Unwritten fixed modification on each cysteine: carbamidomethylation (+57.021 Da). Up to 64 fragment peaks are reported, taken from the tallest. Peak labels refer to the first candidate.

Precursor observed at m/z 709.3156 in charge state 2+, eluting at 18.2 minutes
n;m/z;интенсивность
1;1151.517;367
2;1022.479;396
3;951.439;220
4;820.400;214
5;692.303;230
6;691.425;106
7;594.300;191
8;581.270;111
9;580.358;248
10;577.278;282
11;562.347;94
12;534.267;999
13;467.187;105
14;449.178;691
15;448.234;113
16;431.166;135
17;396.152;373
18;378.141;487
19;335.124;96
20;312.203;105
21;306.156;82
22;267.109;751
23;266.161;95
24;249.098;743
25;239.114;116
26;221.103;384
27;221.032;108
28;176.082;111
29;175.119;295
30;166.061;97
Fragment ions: 175.12 -> y1 +R, 448.23 -> y3 +LC, 577.28 -> y4 +E, 692.30 -> y5 +D, 820.40 -> y6 +K, 951.44 -> y7 +M, 1022.48 -> y8 +A, 1151.52 -> y9 +E, 267.11 -> b2 +EH, 396.15 -> b3 +E, 467.19 -> b4 +A, 249.10 -> b2-H2O, 378.14 -> b3-H2O, 449.18 -> b4-H2O, 239.11 -> a2
Ranked matches:
* EHEAMKDELCR, probability 0.99
Modified residues: only the fixed ones
Calculated mass: 1416.6126 Da
Precursor error: +2.9 ppm
Share of listed intensity explained: 65%
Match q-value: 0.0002
From protein: Microfibril associated protein 5 (MFAP5, A0A3Q2HBM1)
Location: 233-243
Protein's organism: Equus caballus

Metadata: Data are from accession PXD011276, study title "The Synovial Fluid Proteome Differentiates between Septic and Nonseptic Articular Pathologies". This sample is of Equus caballus origin. Sample details: material: synovial fluid; health: osteoarthritis; extract: ProteoMiner low-abundance protein enrichment, on-bead tryptic digest. The peptides come from proteins digested with trypsin. Acquisition was done on Q Exactive.